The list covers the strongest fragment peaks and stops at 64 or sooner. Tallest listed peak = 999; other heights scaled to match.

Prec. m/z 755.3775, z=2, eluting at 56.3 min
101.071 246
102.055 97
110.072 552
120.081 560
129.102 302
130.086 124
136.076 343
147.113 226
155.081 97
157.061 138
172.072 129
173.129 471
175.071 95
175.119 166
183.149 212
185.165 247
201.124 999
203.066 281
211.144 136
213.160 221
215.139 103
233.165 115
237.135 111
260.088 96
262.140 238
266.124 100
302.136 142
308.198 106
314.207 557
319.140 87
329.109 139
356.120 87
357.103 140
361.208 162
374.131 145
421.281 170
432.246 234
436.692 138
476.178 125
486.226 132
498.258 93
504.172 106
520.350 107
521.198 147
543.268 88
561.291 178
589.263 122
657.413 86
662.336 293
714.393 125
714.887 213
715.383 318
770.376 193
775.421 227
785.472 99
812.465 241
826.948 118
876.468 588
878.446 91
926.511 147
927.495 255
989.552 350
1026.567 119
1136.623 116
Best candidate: SDGNFLTLTEAVDK (prob. 99%)
PTMs: none
Calculated mass: 1508.7359 Da
Mass error: +3.0 ppm
Order taken from the database: S1-D2
Fragment assignments: 147.113 -> y1 | 262.140 -> y2 | 361.208 -> y3 | 432.246 -> y4 | 561.291 -> y5 | 662.336 -> y6 | 775.421 -> y7 | 876.468 -> y8 | 989.552 -> y9 | 1136.623 -> y10 | 203.066 -> b2 | 260.088 -> b3 | 374.131 -> b4 | 521.198 -> b5 | 129.102 -> y1-H2O | 130.086 -> y1-NH3 | 356.120 -> b4-H2O | 357.103 -> b4-NH3 | 504.172 -> b5-NH3 | 175.071 -> a2 | 302.136 -> int. TEA | 319.140 -> int. GNF | 102.055 -> immonium E | 120.081 -> immonium F

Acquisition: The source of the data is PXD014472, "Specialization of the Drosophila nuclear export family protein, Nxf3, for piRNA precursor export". The sample is from Drosophila melanogaster. Conditions of this sample: strain: w1118; material: ovary; genotype: wild type (control); time: 3-5 days old; treatment: Nxf3 immunoprecipitation; extract: anti-Nxf3 immunoprecipitate, on-bead trypsin digest. Cleaved with trypsin. Run on Q Exactive HF, fragmented with HCD.